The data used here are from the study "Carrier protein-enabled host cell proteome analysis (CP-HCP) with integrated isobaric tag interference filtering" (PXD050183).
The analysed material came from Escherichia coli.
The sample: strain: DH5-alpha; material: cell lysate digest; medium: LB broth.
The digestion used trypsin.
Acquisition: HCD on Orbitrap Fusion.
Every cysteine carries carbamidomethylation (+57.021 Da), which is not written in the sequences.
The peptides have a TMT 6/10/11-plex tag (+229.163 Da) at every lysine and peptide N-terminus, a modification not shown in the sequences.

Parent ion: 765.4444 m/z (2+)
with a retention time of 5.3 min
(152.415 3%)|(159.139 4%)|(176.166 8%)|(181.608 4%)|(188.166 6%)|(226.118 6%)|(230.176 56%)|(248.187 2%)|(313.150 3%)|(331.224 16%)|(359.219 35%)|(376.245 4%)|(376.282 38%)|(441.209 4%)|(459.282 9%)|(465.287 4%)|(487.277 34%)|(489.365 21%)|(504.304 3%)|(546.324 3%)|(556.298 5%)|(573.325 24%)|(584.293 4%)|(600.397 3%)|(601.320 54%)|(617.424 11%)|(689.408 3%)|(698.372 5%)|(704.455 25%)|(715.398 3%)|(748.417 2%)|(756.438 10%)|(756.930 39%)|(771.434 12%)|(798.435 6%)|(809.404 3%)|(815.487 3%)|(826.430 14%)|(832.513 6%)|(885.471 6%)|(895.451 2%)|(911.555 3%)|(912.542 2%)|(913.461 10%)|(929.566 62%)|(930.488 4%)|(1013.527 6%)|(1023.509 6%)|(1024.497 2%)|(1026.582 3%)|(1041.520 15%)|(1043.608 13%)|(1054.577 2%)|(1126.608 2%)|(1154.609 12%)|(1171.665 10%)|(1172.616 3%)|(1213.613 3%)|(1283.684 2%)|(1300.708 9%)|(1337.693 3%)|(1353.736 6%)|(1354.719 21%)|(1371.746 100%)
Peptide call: EQNPQSQLK
Est. probability: 99%
Modifications: only the fixed ones | Molecular formula: C60[13C]8H114N16[15N]2O21 | Calculated monoisotopic mass: 1528.8615 Da | Precursor mass error: +8.3 ppm | Intensity explained: 66% | Bond coverage: 8 of 8 | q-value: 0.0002 | Protein's organism: Escherichia coli | Residues the ladder does not order: none
Assigned peaks:
376.282 y(1)+
489.365 y(2)+
617.424 y(3)+
704.455 y(4)+
832.513 y(5)+
929.566 y(6)+
465.287 y(6)++
1043.608 y(7)+
1171.665 y(8)+
359.219 b(1)+
487.277 b(2)+
601.320 b(3)+
698.372 b(4)+
826.430 b(5)+
913.461 b(6)+
1041.520 b(7)+
1154.609 b(8)+
600.397 y(3)-NH3+
815.487 y(5)-NH3+
911.555 y(6)-H2O+
912.542 y(6)-NH3+
1026.582 y(7)-NH3+
584.293 b(3)-NH3+
809.404 b(5)-NH3+
895.451 b(6)-H2O+
1023.509 b(7)-H2O+
1024.497 b(7)-NH3+
331.224 a(1)+
459.282 a(2)+
573.325 a(3)+
798.435 a(5)+
885.471 a(6)+
1013.527 a(7)+
1126.608 a(8)+
756.438 parent-H2O++
756.930 parent-NH3++
226.118 int. PQ
313.150 int. PQS